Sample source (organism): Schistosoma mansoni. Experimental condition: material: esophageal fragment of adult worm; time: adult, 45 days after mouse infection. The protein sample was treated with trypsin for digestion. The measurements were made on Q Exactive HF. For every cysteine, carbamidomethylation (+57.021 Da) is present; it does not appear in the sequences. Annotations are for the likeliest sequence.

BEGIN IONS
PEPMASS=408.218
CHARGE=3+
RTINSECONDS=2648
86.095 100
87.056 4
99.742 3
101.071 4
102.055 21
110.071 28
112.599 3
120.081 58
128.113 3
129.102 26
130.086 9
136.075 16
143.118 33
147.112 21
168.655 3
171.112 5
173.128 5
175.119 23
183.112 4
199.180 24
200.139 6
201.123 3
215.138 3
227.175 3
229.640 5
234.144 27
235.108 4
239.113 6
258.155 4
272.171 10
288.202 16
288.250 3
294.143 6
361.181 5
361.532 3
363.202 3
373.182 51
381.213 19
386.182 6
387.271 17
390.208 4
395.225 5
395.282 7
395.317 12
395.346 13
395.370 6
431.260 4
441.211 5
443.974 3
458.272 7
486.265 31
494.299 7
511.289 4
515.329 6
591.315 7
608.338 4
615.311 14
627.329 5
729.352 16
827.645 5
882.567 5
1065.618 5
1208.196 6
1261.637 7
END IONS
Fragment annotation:
147.11: y1
234.14: y2
381.21: y3
494.30: y4
608.34: y5
258.16: b2
373.18: b3
486.27: b4
615.31: b5
729.35: b6
129.10: y1-H2O
130.09: y1-NH3
363.20: y3-H2O
591.32: y5-NH3
458.27: a4
235.11: int. FS
86.10: L/I immonium
87.06: N immonium
102.06: E immonium
120.08: F immonium
Shortlist:
1) TRDIENLFSK: firm
PTMs: none | Elemental formula: C53H87N15O18 | Backbone bonds with an ion: 8 of 9 | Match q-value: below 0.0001 | Source protein: Arginine/serine-rich splicing factor, putative (A0A5K4F676) | Position in protein: 19-28 | Species: Schistosoma mansoni